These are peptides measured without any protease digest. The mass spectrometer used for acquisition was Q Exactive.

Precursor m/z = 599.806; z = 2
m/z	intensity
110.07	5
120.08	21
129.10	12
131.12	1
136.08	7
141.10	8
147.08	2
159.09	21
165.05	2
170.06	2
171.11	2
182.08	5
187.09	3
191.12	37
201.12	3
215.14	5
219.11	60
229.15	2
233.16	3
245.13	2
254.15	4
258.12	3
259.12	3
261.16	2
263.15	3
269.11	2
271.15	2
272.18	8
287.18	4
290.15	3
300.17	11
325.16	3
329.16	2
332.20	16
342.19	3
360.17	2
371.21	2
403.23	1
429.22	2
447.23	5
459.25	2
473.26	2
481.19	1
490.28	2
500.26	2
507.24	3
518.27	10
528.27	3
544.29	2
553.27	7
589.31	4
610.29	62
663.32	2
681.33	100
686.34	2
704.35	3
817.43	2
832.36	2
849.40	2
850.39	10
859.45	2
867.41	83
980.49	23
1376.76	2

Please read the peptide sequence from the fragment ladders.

The precursor at m/z 599.806 with charge 2+ has a neutral mass of 1197.597 Da.

y ions read from the C-terminal end; the starting point is water plus a proton (19.018):
y1 182.08: +163.06 = Y
y2 269.11: +87.03 = S
y(n) 553.27: +284.16 = perhaps Q + R (order unknown)
y(n) 610.29: +57.02 = G
y(n) 681.33: +71.04 = A
y(n) 867.41: +186.08 = W
y(n) 980.49: +113.08 = L/I
End of the y ladder to MH+: 218.11 = perhaps A + F (order unknown)

b ladder (N-terminus first), start = proton (1.007):
b2 219.11: +218.10 = perhaps A + F (order unknown)
b3 332.20: +113.09 = L/I
b4 518.27: +186.07 = W
b5 589.31: +71.04 = A
b(n) 859.45: +270.14 = perhaps N + R (order unknown)
Last b -> MH+ - H2O (whole peptide): 321.14 = an open gap

The complement of y 553.27 lies 213.11 from b 859.45: perhaps G + R, or N + V (order unknown)
The complement of y 269.11 lies 71.05 from b 859.45: A

The steps fix [218.10]LWAG[213.11]ASY, where a mass stands for residues that they leave open. Mass does not tell L from I, so L stands for either.

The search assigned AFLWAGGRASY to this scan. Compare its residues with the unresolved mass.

AF weighs 218.106, for the gap of 218.10.
GR weighs 213.123, for the gap of 213.11.
The peptide's calculated mass is 1197.593 Da.

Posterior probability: 99%
Annotation:
| m/z | ion |
|---|---|
| 182.08 | y1 |
| 269.11 | y2 |
| 553.27 | y5 |
| 610.29 | y6 |
| 681.33 | y7 |
| 867.41 | y8 |
| 980.49 | y9 |
| 219.11 | b2 |
| 332.20 | b3 |
| 518.27 | b4 |
| 589.31 | b5 |
| 859.45 | b8 |
| 663.32 | y7-H2O |
| 849.40 | y8-H2O |
| 850.39 | y8-NH3 |
| 191.12 | a2 |
| 490.28 | a4 |
| 233.16 | internal FL-CO |
| 258.12 | internal WA |
| 261.16 | internal FL |
| 271.15 | internal GGR |
| 272.18 | internal LW-CO |
| 300.17 | internal LW |
| 342.19 | internal AGGR |
| 371.21 | internal LWA |
| 120.08 | imm. F |
| 136.08 | imm. Y |
| 159.09 | imm. W |